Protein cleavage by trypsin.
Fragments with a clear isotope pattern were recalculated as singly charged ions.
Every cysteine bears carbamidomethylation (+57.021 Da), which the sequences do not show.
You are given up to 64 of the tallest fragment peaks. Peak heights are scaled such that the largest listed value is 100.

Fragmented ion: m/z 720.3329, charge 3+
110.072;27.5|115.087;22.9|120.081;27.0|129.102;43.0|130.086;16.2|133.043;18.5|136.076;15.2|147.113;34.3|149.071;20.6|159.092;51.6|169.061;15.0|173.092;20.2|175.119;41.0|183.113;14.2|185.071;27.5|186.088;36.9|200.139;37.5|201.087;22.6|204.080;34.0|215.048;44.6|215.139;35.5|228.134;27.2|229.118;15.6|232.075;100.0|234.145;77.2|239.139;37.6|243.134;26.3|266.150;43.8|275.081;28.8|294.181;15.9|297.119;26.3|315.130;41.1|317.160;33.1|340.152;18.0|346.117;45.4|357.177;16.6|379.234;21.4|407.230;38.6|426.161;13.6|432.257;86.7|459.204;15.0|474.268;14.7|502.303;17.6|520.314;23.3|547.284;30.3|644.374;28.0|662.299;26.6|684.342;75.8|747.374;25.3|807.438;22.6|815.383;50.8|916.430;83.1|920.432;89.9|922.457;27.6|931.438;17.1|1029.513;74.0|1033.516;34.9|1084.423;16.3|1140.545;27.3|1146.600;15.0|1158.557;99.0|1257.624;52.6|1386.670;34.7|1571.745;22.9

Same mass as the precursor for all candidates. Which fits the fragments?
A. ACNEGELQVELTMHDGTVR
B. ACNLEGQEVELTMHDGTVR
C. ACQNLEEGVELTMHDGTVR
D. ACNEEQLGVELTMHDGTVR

B fits best. b and y ion matches: 11 for A, 14 for B, 10 for C and 11 for D.

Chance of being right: 99%
Fragment annotation: 110.072 [immonium H], 133.043 [immonium C(cam)], 175.119 [y1], 186.088 [internal GQ], 200.139 [internal NL-28], 204.080 [a2], 215.139 [internal LT], 228.134 [internal NL], 229.118 [internal EV], 232.075 [b2], 243.134 [internal LE], 275.081 [internal CN], 297.119 [internal EGQ-18], 315.130 [internal EGQ], 346.117 [b3], 357.177 [internal NLE], 432.257 [y4], 459.204 [b4], 547.284 [y5], 684.342 [y6], 815.383 [y7], 916.430 [y8], 1029.513 [y9], 1140.545 [y10-18], 1158.557 [y10], 1257.624 [y11], 1386.670 [y12], 1571.745 [y14]